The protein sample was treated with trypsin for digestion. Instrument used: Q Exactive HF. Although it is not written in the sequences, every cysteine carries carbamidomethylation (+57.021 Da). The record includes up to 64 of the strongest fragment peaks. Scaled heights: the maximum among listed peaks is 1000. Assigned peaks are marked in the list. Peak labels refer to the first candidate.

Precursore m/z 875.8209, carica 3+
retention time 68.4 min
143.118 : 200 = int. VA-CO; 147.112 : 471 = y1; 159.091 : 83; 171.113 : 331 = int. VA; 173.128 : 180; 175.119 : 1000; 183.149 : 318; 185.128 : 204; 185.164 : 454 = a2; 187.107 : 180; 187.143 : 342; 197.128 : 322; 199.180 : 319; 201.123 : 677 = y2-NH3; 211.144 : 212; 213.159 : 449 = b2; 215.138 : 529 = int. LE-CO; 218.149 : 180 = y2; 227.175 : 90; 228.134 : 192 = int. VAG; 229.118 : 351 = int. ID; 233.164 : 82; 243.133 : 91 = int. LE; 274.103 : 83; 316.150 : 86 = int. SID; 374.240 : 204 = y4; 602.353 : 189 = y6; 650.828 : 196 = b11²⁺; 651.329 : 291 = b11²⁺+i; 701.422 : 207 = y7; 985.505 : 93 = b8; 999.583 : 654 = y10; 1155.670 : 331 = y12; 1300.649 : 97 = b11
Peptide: VLERNPFESIDVAGVGQLVDIGVAK [strong, 90%]
Mods: none
Chemical formula: C117H193N31O37
Explained intensity: 65%
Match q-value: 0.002
Precursor neutral mass: 2624.441 Da
Residues the ladder does not order: V1-L2, E3-E8, S9-D11, V12-A13, G14-V15, G16-L18, D20-I21, G22-V23